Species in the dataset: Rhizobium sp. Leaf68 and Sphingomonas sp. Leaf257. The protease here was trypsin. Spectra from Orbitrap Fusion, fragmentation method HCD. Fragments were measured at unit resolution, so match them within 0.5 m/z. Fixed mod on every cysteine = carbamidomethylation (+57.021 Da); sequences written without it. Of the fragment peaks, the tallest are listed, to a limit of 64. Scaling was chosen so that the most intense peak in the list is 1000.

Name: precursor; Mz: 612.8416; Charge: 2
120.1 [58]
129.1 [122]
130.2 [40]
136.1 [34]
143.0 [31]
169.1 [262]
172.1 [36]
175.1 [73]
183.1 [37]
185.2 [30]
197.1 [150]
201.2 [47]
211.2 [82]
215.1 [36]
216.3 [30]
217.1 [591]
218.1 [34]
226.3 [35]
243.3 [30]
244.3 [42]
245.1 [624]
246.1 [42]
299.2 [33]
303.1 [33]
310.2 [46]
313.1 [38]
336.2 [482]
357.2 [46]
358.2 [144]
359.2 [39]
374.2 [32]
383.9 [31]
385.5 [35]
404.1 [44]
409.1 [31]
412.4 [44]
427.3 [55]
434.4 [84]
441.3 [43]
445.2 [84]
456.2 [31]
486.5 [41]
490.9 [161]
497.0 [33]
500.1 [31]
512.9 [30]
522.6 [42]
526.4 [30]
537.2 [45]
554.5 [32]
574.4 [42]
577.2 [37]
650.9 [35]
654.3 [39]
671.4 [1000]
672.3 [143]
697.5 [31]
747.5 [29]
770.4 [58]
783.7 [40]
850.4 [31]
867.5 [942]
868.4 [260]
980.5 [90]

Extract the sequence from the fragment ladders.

For the precursor at m/z 612.8416 in charge state 2+, the neutral mass is 1223.669 Da.

Starting from water plus a proton (19.018), the y series reads from the C-terminus:
y1 175.1: +156.1 = R
y2 246.1: +71.0 = A
y3 374.2: +128.1 = K/Q
y4 445.2: +71.0 = A
y5 574.4: +129.2 = E
y6 671.4: +97.0 = P
y7 770.4: +99.0 = V
y8 867.5: +97.1 = P
y9 980.5: +113.0 = L/I
From the final y ion to the whole peptide (MH+): 244.2 = a gap that could be D + E, or F + P, or L/I + M, or M(+15.99) + P

Here is the b series, read from the N-terminus and starting from a proton (1.007):
b2 245.1: +244.1 = a gap that could be D + E, or F + P, or L/I + M, or M(+15.99) + P
b3 358.2: +113.1 = L/I

From these steps alone: <244.1>LPVPEA(K/Q)AR. L is written for L/I.

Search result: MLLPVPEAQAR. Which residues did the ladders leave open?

244.1 = ML (calculated 244.125)
The peptide's calculated mass is 1223.670 Da.

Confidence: 0.99
Peak identities: 175.1 [y1] | 217.1 [a2] | 245.1 [b2] | 246.1 [y2] | 336.2 [y6^2] | 357.2 [y3-NH3] | 358.2 [b3] | 359.2 [b3+i] | 374.2 [y3] | 434.4 [y8^2] | 445.2 [y4] | 490.9 [y9^2] | 574.4 [y5] | 654.3 [y6-NH3] | 671.4 [y6] | 672.3 [y6+i] | 770.4 [y7] | 850.4 [y8-NH3] | 867.5 [y8] | 868.4 [y8+i] | 980.5 [y9]